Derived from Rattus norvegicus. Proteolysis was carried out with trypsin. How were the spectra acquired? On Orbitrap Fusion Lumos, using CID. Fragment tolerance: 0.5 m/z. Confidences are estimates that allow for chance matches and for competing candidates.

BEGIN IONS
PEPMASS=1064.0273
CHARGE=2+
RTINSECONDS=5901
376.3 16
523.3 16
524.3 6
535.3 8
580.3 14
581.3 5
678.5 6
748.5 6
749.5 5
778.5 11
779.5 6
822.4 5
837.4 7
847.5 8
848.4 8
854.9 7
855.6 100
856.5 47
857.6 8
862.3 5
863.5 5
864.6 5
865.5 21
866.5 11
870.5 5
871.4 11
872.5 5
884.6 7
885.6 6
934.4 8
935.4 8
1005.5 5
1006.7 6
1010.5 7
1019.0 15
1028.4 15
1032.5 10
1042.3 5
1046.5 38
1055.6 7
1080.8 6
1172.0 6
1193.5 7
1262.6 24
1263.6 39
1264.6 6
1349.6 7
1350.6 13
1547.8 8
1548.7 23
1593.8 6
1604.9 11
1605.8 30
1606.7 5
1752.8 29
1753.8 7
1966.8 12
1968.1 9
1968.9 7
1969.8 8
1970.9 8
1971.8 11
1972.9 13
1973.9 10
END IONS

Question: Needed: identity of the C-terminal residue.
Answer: Arginine (R)

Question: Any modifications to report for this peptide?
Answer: Yes. Mods: a TMTpro tag on the N-terminus, carbamidomethylation on C8 and carbamidomethylation on C13.

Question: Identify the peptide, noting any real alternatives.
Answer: [TMTpro]-AFGPTSPC[Carbamidomethyl]AWNVC[Carbamidomethyl]VTR
ID confidence: very high, 99%

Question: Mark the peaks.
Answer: 376.3 [b(1)] | 523.3 [b(2)] | 524.3 [b(2) iso1] | 535.3 [y(4)] | 580.3 [b(3)] | 581.3 [b(3) iso1] | 748.5 [y(6)] | 778.5 [b(5)] | 779.5 [b(5) iso1] | 837.4 [a(6)] | 847.5 [b(6)-H2O] | 865.5 [b(6)] | 866.5 [b(6) iso1] | 934.4 [y(7)] | 1005.5 [y(8)] | 1193.5 [b(9)] | 1262.6 [y(10)] | 1349.6 [y(11)] | 1547.8 [y(13)] | 1604.9 [y(14)] | 1752.8 [b(13)] | 1753.8 [b(13) iso1]

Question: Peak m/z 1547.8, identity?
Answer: It is y(13) at m/z 1547.8: the last 13 residues (PTSPCAWNVCVTR), charge 1+.

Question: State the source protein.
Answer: Protein phosphatase 6, regulatory subunit 2 (Ppp6r2, A0A0G2JV49), residues 792 to 807.

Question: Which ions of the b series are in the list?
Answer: b1, b2, b3, b5, b6, b9 and b13.

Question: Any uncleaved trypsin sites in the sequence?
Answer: No, none.